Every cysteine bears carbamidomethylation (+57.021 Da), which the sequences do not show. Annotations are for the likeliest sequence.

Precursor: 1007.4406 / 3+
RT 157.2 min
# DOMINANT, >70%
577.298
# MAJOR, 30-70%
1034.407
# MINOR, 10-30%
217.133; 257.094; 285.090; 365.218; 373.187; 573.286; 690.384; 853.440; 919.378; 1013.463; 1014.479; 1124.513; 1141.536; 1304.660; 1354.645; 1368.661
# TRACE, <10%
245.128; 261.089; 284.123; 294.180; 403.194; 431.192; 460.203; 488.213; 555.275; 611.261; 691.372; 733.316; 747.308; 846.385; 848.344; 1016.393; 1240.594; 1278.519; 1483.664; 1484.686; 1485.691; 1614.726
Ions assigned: {"int. PF-CO": 217.133, "int. PF": 245.128, "int. ME": 261.089, "int. ADP": 284.123, "y2": 294.180, "y3": 365.218, "int. PFQ": 373.187, "int. ADPF": 431.192, "b4": 460.203, "int. DPFQ": 488.213, "b5-H2O": 555.275, "b5": 573.286, "y5": 577.298, "y6": 690.384, "b6": 733.316, "int. PFQMEN": 747.308, "b7": 848.344, "y7": 853.440, "b8": 919.378, "y8": 1013.463, "b9-H2O": 1016.393, "b9": 1034.407, "y9-NH3": 1124.513, "y9": 1141.536, "y10": 1240.594, "b11": 1278.519, "y11": 1354.645, "y13": 1614.726}
Proposed sequence: TDDKICDADPFQMENVQCYLPDAFK [0.99]
Monoisotopic mass: 3019.3038 Da | Precursor error: -1.3 ppm | Intensity explained: 79% | Cleavages seen: 17 of 24 | Protein's organism: Mus musculus | Measured neutral mass: 3019.300 Da

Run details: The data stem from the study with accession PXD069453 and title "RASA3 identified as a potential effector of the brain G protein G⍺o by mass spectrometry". The sample was sourced from Mus musculus. Conditions of this sample: material: whole brain lysate immunoprecipitate; treatment: anti-Gαo IP, GDP; dose: 100 µM nucleotide; extract: gel plug in-gel tryptic digest. Proteins were proteolysed with trypsin. These spectra were measured on Q Exactive Plus.